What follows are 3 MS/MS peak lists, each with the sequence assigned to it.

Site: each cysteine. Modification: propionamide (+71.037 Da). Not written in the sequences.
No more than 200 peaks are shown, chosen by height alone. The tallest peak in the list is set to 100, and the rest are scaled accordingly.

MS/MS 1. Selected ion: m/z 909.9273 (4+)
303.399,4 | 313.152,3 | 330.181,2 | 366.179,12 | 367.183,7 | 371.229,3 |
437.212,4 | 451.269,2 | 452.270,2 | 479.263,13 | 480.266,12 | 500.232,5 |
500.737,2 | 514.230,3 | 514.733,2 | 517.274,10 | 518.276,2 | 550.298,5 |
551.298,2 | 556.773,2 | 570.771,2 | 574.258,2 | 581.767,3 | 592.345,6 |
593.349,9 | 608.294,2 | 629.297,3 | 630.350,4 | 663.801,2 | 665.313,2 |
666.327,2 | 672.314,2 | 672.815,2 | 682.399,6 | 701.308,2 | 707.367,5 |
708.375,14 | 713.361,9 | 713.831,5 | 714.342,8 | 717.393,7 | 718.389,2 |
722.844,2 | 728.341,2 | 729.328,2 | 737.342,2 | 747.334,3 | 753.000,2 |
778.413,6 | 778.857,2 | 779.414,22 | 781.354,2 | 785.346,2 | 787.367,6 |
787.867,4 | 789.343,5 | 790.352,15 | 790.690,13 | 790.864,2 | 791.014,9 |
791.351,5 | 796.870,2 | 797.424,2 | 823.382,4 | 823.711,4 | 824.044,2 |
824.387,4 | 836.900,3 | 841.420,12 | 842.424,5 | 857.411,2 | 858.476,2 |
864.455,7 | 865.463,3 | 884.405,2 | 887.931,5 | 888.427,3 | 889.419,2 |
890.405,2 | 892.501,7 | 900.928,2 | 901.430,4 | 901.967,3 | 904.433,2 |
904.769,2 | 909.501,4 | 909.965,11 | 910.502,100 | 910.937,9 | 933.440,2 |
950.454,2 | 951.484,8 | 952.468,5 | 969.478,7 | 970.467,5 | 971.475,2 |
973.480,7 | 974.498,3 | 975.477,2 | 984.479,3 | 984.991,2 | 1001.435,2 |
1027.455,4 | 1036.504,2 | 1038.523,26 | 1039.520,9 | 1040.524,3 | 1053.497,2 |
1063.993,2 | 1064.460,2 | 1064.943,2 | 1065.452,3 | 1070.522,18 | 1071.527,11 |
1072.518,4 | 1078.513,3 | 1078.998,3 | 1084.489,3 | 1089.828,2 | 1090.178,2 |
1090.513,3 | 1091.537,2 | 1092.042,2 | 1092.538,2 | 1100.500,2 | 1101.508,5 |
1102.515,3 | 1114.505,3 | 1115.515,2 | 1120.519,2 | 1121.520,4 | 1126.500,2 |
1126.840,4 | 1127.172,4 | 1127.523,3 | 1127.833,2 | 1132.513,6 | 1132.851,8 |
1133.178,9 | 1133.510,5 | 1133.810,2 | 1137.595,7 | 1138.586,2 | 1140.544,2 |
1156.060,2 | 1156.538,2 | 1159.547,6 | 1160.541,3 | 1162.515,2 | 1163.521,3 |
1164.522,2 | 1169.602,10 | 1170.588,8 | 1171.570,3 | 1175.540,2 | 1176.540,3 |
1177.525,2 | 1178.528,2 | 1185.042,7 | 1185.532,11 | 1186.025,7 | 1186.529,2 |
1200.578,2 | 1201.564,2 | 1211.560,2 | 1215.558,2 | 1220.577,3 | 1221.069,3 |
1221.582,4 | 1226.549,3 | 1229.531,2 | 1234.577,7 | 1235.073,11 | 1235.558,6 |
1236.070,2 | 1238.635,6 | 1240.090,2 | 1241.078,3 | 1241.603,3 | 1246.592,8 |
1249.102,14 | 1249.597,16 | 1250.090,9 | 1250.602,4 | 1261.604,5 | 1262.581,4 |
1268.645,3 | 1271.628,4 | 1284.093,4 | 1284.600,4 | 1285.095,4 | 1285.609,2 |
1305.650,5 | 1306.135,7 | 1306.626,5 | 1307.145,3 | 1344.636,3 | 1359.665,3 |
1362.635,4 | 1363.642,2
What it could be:
  LKECEDTHLGEEVDRNWNEVVTQQYLFDR (confidence 99%)
Organism: Homo sapiens | Stretches of unproven order: L1-K2, C4-D6, V13-D14, R15-N18, F27-R29
Explained peaks: b3 = 371.229, y3 = 437.212, b8++ = 514.230, b8++ 13C = 514.733, y4 = 550.298, y4 13C = 551.298, b9++ = 570.771, b11++ = 663.801, y5 = 713.361, b18+++ = 747.334, b6 = 789.343, b19+++ = 790.352, b19+++ 13C = 790.690, b20+++ = 823.382, b20+++ 13C = 823.711, b20+++ 13C2 = 824.044, y6 = 841.420, y6 13C = 842.424, b7 = 890.405, y7 = 969.478, y15-H2O++ = 975.477, y15++ = 984.479, b8 = 1027.455, y8-NH3 = 1053.497, y8 = 1070.522, y8 13C = 1071.527, y17++ = 1091.537, y17++ 13C = 1092.042, y17++ 13C2 = 1092.538, b18++ = 1120.519, y27+++ = 1132.513, y27+++ 13C = 1132.851, y27+++ 13C2 = 1133.178, y27+++ 13C3 = 1133.510, b9 = 1140.544, y18++ = 1156.060, y9 = 1169.602, b19++ = 1185.042, y19-H2O++ = 1211.560, y19++ = 1220.577, y19++ 13C = 1221.069, b20++ = 1234.577, b20++ 13C = 1235.073, y20-H2O++ = 1240.090, y20++ = 1249.102, y20++ 13C = 1249.597, y20++ 13C2 = 1250.090, y20++ 13C3 = 1250.602, y10 = 1268.645, b21++ = 1284.093, b21++ 13C = 1284.600, b21++ 13C2 = 1285.095, y21++ = 1305.650

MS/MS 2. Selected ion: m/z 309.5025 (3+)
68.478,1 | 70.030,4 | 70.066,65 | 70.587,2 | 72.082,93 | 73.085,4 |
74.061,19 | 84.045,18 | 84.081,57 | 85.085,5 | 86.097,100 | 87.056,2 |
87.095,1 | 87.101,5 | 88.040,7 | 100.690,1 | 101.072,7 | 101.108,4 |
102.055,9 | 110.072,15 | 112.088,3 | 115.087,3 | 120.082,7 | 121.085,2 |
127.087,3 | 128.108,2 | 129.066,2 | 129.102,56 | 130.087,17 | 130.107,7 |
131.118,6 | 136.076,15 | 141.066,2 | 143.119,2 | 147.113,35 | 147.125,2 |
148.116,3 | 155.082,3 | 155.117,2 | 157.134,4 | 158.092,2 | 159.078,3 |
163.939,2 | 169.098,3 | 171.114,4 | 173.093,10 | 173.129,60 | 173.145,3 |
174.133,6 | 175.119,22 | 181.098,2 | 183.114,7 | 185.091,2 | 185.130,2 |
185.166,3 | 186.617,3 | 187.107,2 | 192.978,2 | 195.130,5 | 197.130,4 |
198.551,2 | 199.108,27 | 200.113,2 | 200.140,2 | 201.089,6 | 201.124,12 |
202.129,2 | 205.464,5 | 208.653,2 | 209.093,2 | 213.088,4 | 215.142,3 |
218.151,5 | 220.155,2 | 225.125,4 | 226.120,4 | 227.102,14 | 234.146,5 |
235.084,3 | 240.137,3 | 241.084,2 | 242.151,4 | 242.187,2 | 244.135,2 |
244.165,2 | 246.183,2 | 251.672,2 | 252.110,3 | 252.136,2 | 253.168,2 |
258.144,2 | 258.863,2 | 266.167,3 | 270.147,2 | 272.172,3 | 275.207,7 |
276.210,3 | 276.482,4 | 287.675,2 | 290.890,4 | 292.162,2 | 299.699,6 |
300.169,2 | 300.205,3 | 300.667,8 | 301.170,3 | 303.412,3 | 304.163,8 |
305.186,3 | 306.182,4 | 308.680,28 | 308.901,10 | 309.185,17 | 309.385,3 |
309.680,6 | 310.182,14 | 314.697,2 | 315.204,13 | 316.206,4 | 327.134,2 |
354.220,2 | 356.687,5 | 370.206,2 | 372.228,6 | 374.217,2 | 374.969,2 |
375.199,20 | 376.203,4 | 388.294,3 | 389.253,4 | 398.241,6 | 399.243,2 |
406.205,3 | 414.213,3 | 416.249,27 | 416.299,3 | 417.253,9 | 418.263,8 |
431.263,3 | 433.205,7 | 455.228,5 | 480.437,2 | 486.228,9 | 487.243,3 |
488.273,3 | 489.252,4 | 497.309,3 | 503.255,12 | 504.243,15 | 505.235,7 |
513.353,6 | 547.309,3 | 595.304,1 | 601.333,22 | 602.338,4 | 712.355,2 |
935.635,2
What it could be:
  VPEPDNKK (confidence 95%)
Organism: Homo sapiens | Stretches of unproven order: P4-D5
Explained peaks: imm. P = 70.066, imm. V = 72.082, imm. V 13C = 73.085, y1++ = 74.061, imm. E-H2O = 84.045, imm. K-NH3 = 84.081, imm. K-NH3 13C = 85.085, imm. N = 87.056, imm. D = 88.040, imm. K = 101.108, imm. E = 102.055, y1-H2O = 129.102, y1-NH3 = 130.087, y1-H2O 13C = 130.107, y1 = 147.113, y1 13C = 148.116, y3-NH3++ = 186.617, y3++ = 195.130, b2 = 197.130, y4-NH3++ = 244.135, y2 = 275.207, y2 13C = 276.210, y7+++ = 276.482, y5-H2O++ = 292.162, internal-PDN = 327.134, y6-H2O++ = 356.687, y3-NH3 = 372.228, y3 = 389.253, y7++ = 414.213, internal-PDNK = 455.228, y4-NH3 = 487.243, y5 = 601.333, y5 13C = 602.338, y6-H2O = 712.355

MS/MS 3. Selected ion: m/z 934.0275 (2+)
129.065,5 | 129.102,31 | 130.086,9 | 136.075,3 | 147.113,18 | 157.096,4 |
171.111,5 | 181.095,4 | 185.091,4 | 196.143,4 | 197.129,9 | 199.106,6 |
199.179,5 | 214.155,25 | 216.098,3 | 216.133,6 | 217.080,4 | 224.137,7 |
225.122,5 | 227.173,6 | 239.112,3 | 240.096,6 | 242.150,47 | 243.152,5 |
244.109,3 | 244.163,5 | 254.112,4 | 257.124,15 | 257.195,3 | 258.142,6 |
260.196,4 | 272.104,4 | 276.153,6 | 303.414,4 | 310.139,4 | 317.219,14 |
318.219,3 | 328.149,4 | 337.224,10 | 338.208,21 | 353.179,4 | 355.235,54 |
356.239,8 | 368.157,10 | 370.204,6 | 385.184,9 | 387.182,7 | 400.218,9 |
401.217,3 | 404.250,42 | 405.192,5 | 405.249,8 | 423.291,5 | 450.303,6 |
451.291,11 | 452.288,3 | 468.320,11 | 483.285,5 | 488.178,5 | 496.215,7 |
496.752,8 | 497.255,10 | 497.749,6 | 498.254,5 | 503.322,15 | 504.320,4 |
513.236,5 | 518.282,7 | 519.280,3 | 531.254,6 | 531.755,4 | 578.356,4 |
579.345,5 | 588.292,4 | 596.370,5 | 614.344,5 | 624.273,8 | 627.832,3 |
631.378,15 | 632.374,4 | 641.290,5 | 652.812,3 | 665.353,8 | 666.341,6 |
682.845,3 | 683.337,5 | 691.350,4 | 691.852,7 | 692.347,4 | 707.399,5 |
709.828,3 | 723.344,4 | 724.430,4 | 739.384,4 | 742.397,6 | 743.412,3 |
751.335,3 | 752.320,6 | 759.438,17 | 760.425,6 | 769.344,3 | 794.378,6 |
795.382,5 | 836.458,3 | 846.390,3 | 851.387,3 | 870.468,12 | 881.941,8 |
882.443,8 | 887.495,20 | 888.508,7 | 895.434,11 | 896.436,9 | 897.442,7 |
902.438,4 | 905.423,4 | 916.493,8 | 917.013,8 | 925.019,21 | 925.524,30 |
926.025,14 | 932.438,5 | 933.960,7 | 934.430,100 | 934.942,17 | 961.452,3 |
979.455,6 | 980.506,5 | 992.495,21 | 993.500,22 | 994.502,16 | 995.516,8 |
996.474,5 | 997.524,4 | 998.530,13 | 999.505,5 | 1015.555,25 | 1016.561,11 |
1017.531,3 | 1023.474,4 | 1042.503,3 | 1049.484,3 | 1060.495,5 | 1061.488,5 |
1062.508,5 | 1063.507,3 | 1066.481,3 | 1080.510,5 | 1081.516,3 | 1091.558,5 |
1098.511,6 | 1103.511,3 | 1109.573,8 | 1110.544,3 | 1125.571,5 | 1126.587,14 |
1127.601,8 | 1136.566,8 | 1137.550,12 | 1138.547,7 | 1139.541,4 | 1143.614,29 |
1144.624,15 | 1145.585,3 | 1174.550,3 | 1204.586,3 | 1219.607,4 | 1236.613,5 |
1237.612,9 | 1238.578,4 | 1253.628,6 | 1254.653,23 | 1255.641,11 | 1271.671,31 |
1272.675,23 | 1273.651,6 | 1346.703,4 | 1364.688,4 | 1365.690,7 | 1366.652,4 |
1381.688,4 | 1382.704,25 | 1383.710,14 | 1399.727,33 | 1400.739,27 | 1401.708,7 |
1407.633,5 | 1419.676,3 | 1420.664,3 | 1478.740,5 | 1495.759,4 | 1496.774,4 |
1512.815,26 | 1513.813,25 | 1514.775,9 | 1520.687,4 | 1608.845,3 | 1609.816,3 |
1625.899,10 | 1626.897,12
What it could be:
  QLLLQQQQQQQVSGLK (confidence 99%)
Organism: Homo sapiens | Stretches of unproven order: Q1-L2
Explained peaks: y1-H2O = 129.102, y1-NH3 = 130.086, y1 = 147.113, internal-GL = 171.111, internal-LL-CO = 199.179, a2 = 214.155, b2-H2O = 224.137, b2-NH3 = 225.122, internal-LL = 227.173, b2 = 242.150, b2 13C = 243.152, internal-QQ = 257.124, y2 = 260.196, y3 = 317.219, b3-H2O = 337.224, b3-NH3 = 338.208, b3 = 355.235, b3 13C = 356.239, internal-QQQ = 385.184, y4 = 404.250, b4-NH3 = 451.291, b4 = 468.320, y5 = 503.322, y5 13C = 504.320, b5-NH3 = 579.345, y11-NH3++ = 627.832, y6 = 631.378, y12-NH3++ = 691.852, y12-NH3++ 13C = 692.347, b6 = 724.430, y7 = 759.438, y8-NH3 = 870.468, y8 = 887.495, p-H2O++ = 925.019, p-H2O++ 13C = 925.524, p-H2O++ 13C2 = 926.025, y9-NH3 = 998.530, y9 = 1015.555, y9 13C = 1016.561, y10-NH3 = 1126.587, y10 = 1143.614, y10 13C = 1144.624, y11-NH3 = 1254.653, y11 = 1271.671, y11 13C = 1272.675, y12-NH3 = 1382.704, y12-NH3 13C = 1383.710, y12 = 1399.727, y12 13C = 1400.739, y13 = 1512.815, y13 13C = 1513.813, y14 = 1625.899, y14 13C = 1626.897

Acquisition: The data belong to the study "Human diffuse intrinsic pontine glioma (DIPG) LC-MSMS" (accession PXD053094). The sample analysed here came from Homo sapiens. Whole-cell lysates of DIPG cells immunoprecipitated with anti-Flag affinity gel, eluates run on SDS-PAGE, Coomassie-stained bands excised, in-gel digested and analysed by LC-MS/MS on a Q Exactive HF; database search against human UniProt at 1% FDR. Recorded for this sample: material: anti-Flag immunoprecipitate from whole-cell lysate; extract: Flag affinity pull-down, SDS-PAGE gel bands. Enzymatic digestion was performed using trypsin. Fragmentation was carried out by HCD, with Q Exactive HF as the instrument.